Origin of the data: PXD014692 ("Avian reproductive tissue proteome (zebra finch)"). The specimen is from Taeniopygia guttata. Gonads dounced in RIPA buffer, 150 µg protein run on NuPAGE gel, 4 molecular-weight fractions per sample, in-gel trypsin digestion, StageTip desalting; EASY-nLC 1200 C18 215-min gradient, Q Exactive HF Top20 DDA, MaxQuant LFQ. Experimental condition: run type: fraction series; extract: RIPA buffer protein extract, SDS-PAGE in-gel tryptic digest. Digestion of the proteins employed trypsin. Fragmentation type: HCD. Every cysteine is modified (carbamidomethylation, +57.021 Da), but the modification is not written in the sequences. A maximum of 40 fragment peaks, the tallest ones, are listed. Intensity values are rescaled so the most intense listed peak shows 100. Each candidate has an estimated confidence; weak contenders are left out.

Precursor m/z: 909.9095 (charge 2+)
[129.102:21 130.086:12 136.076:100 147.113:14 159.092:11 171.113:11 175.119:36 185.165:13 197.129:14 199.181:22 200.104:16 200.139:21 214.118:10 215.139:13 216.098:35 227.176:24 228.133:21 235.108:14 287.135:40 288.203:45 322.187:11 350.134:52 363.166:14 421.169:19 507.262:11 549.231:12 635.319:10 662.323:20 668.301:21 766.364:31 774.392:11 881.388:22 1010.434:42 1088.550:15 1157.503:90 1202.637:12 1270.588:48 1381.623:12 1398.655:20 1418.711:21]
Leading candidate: ADYAQLFEDMQNAFR
Est. probability: 99%
Alternatives: none
Formula: C80H115N21O26S; Theoretical neutral mass: 1817.8043 Da; Precursor error: +0.1 ppm; Backbone bonds with an ion: 11 of 14; Taxon: Taeniopygia guttata; Precursor neutral mass: 1817.804 Da
Marked peaks: 136.08 immonium Y, 175.12 y1, 200.10 internal-AQ, 235.11 internal-YA, 322.19 y2, 350.13 b3, 363.17 internal-YAQ, 421.17 b4, 507.26 y4, 549.23 b5, 635.32 y5, 662.32 b6, 766.36 y6, 881.39 y7, 1010.43 y8, 1157.50 y9, 1270.59 y10, 1381.62 y11-NH3, 1398.66 y11